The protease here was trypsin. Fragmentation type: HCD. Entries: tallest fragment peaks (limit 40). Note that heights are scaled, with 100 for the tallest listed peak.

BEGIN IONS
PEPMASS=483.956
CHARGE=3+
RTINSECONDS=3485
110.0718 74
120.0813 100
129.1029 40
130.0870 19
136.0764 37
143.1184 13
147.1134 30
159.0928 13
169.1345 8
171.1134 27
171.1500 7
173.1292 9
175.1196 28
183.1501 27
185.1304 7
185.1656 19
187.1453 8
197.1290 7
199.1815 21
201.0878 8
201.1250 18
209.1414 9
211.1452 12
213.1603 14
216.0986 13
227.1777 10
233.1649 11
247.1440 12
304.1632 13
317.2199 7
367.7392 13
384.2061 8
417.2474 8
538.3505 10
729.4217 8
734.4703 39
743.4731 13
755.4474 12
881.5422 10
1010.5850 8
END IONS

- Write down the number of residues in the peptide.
  Peptide length = 13 residues.

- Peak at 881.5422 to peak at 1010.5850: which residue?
  Spacing 129.0428 -> glutamate (E), residue mass 129.0426.

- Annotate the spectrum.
  m/z 175.1196: y1
m/z 538.3505: y4
m/z 734.4703: y6
m/z 367.7392: y6^2
m/z 881.5422: y7
m/z 1010.5850: y8
m/z 171.1134: b2
m/z 143.1184: a2
m/z 169.1345: int(PV-CO)
m/z 185.1656: int(VL-CO)
m/z 197.1290: int(PV)
m/z 201.0878: int(AE)
m/z 213.1603: int(VL)
m/z 110.0718: immonium H
m/z 120.0813: immonium F

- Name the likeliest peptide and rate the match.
  1) LGVVAEFPVLHLR, 99%

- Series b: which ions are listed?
  b2.